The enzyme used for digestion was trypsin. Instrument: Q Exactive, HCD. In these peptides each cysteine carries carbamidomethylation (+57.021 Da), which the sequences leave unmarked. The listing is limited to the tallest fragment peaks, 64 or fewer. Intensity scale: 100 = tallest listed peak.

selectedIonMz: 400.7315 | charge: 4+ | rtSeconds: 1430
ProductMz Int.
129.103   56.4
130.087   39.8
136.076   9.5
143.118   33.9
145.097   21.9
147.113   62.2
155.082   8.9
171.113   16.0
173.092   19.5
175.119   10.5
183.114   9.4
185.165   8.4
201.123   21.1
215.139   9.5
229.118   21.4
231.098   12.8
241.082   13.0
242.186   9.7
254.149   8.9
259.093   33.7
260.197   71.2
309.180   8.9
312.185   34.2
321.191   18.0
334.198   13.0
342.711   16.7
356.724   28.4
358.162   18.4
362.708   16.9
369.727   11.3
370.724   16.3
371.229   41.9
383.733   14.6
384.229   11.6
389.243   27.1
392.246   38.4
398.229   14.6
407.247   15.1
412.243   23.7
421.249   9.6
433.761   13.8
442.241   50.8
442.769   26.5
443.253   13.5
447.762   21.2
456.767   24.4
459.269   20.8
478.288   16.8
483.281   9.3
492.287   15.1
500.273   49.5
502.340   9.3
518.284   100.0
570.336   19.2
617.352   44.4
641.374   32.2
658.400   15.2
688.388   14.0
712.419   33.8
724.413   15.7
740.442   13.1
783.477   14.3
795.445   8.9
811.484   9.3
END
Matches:
#1 RGIDKAVTAAVEELK	99%
Modifications: none | Backbone bonds with an ion: 11 of 14
Explained peaks: 129.10 is y1-18 | 130.09 is y1-17 | 143.12 is int. GI-28 | 145.10 is int. TA-28 | 147.11 is y1 | 155.08 is int. TA-18 | 171.11 is int. GI | 173.09 is int. TA | 183.11 is int. VT-18 | 201.12 is int. VT | 229.12 is int. ID | 231.10 is int. EE-28 | 241.08 is int. EE-18 | 242.19 is y2-18 | 259.09 is int. EE | 260.20 is y2 | 309.18 is y5^2 | 312.19 is b6-18^2 | 321.19 is b6^2 | 358.16 is int. VEE | 370.72 is b7^2 | 371.23 is y3-18 | 389.24 is y3 | 412.24 is b8-18^2 | 421.25 is b8^2 | 442.24 is b4 | 447.76 is b9-18^2 | 456.77 is b9^2 | 483.28 is b10-18^2 | 492.29 is b10^2 | 500.27 is y4-18 | 518.28 is y4 | 570.34 is b5 | 617.35 is y5 | 641.37 is b6 | 688.39 is y6 | 740.44 is b7